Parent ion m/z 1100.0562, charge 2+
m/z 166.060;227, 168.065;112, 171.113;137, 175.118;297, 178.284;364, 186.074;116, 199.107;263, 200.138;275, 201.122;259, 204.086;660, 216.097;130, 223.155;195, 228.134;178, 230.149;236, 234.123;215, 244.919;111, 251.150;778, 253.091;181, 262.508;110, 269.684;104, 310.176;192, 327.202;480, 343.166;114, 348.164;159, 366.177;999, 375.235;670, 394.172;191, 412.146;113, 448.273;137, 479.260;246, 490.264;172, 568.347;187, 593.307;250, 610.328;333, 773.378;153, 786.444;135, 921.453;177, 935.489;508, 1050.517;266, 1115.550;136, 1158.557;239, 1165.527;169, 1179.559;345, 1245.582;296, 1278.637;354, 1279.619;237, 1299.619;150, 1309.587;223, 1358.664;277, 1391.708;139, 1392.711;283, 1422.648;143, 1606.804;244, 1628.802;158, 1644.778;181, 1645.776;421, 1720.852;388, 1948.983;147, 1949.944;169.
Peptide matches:
1) LHDINSQLVEDQGFLDSLR [firm, 99%]
Chemical formula: C95H151N27O33
Calculated monoisotopic mass: 2198.0968 Da
Share of listed intensity explained: 47%
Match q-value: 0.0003
Residues whose order the peaks leave open: L1-H2, S6-Q7, Q12-L15, S17-L18
Annotated peaks: 175.118 = y1, 375.235 = y3, 490.264 = y4, 935.489 = y8, 1050.517 = y9, 1179.559 = y10, 1278.637 = y11, 1391.708 = y12, 1606.804 = y14, 1720.852 = y15, 1948.983 = y17, 251.150 = b2, 366.177 = b3, 479.260 = b4, 593.307 = b5, 348.164 = b3-H2O, 223.155 = a2, 200.138 = int. IN-CO, 201.122 = int. SL, 216.097 = int. SQ, 228.134 = int. IN, 253.091 = int. HD

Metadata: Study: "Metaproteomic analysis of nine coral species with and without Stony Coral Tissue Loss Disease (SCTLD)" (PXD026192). Recorded for this sample: organism: Dichocoenia stokesii; material: coral nubbin (tissue with skeleton). Peptides were produced with trypsin as the protease. What were the spectra measured on? Orbitrap Fusion Lumos.